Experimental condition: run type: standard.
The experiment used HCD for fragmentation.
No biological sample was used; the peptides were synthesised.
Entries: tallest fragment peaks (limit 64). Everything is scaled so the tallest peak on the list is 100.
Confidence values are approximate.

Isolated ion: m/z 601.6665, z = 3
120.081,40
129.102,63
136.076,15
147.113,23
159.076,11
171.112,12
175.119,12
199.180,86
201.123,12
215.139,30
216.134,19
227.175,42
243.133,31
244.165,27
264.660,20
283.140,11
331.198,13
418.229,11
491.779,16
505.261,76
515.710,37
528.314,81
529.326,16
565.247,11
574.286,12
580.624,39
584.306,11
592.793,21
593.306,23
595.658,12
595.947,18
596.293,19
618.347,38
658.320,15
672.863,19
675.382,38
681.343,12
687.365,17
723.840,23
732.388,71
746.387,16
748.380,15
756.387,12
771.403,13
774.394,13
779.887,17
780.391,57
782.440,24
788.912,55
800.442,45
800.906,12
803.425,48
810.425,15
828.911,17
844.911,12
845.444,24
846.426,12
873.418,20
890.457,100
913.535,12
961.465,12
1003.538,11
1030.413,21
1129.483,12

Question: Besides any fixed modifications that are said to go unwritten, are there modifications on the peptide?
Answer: None.

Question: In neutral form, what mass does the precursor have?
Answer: 1801.978 Da, the result of (m/z minus 1.00728) times 3.

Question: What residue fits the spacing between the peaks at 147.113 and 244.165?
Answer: Taking the difference yields 97.052, in agreement with proline (P), residue mass 97.053.

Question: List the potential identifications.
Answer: LLSKSPSSLSANISSSPK (99%)

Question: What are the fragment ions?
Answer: 147.113 (y1) | 244.165 (y2) | 331.198 (y3) | 418.229 (y4) | 505.261 (y5) | 618.347 (y6) | 732.388 (y7) | 803.425 (y8) | 890.457 (y9) | 1003.538 (y10) | 681.343 (y14^2) | 788.912 (y16^2) | 227.175 (b2) | 913.535 (b9) | 129.102 (y1-18) | 780.391 (y16-17^2) | 782.440 (b8-18) | 491.779 (b10-18^2) | 199.180 (a2) | 595.658 (precursor-18^3) | 159.076 (internal-SA) | 201.123 (internal-LS) | 216.134 (internal-SK)

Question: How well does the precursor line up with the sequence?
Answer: The calculated m/z comes out at 601.6668, for an error of -0.5 ppm.